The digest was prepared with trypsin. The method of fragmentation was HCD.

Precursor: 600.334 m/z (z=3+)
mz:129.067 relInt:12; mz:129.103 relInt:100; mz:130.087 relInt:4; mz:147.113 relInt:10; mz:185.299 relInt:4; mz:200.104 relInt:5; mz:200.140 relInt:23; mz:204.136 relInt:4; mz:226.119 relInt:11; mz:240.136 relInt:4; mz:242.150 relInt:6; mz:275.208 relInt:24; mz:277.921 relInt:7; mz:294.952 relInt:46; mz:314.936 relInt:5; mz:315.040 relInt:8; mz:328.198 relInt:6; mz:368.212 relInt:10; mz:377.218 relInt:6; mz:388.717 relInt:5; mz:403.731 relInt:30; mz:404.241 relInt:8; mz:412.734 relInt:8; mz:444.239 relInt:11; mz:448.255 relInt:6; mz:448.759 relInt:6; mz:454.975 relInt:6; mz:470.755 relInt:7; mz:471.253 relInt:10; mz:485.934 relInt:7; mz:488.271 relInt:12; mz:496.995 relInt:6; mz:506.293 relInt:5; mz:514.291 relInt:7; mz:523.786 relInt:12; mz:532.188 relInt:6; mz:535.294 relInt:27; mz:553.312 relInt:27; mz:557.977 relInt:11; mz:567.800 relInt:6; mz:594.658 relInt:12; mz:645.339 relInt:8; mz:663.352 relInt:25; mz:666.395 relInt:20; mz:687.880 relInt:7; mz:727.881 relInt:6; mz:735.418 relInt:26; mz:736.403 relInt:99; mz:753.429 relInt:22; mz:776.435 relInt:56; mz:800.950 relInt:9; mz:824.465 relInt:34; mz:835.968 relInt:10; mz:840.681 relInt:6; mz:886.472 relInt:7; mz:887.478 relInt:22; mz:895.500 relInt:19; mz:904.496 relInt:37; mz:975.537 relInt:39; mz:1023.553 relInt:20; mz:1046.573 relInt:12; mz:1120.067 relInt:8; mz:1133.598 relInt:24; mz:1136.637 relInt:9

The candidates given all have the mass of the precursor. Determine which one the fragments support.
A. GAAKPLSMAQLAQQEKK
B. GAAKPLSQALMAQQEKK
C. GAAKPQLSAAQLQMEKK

C fits best. Matched b and y ions per candidate: 8 for A, 16 for B and 28 for C.

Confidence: very strong
Fragment matches:
129.067  b2
129.103  y1-H2O
130.087  y1-NH3
147.113  y1
200.104  b3
200.140  int(AK)
226.119  int(PQ)
242.150  int(QL)
275.208  y2
328.198  b4
368.212  b8-H2O^2
377.218  b8^2
388.717  y6^2
403.731  b9-H2O^2
412.734  b9^2
444.239  y7-NH3^2
448.255  b10^2
448.759  b10^2+i
488.271  y8^2
523.786  y9^2
535.294  y4
553.312  b6
594.658  precursor-NH3^3
645.339  y5-H2O
663.352  y5
666.395  b7
687.880  y12^2
727.881  y13-NH3^2
735.418  b8-H2O
736.403  y13^2
753.429  b8
776.435  y6
824.465  b9
835.968  y15^2
887.478  y7-NH3
895.500  b10
904.496  y7
975.537  y8
1023.553  b11
1046.573  y9
1133.598  y10
1136.637  b12